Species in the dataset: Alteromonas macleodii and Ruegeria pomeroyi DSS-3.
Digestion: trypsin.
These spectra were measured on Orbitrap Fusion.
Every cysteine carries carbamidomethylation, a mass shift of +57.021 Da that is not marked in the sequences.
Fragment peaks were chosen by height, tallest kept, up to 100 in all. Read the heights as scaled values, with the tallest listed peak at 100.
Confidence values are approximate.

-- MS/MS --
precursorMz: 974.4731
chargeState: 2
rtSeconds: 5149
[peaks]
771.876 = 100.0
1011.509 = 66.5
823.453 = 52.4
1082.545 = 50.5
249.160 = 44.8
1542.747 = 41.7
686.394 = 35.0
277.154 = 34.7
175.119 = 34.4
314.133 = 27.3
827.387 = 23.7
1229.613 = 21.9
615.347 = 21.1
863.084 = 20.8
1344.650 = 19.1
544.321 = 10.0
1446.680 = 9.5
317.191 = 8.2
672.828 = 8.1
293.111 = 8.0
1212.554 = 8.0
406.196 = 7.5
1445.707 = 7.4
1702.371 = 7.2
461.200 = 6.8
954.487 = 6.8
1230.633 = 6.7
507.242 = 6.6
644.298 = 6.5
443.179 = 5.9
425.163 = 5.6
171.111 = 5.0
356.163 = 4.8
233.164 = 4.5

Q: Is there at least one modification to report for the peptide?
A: No, none.

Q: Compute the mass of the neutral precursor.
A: Taking the proton mass 1.00728 off the m/z and then multiplying by 2 gives 1946.932 Da.

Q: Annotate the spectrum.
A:
- 175.119: y1
- 317.191: y3
- 544.321: y6
- 615.347: y7
- 686.394: y8
- 823.453: y9
- 954.487: y10
- 1011.509: y11
- 1082.545: y12
- 1229.613: y13
- 1344.650: y14
- 672.828: y14++
- 1445.707: y15
- 1542.747: y16
- 771.876: y16++
- 277.154: b2
- 406.196: b3
- 827.387: y17-H2O++
- 249.160: a2
- 171.111: int(AV)
- 293.111: int(YE)
- 314.133: int(PTD)
- 443.179: int(EPTD)
- 461.200: int(PTDF)

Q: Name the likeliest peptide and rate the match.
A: IYEPTDFAGMHAAGAVAAR
Estimated confidence: 99%

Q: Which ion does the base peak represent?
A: The peak at m/z 771.876 belongs to y16++, i.e. the last 16 residues (PTDFAGMHAAGAVAAR), charge 2+.

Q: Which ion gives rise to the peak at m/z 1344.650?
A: The signal at m/z 1344.650 corresponds to y14, namely the last 14 residues (DFAGMHAAGAVAAR), charge 1+.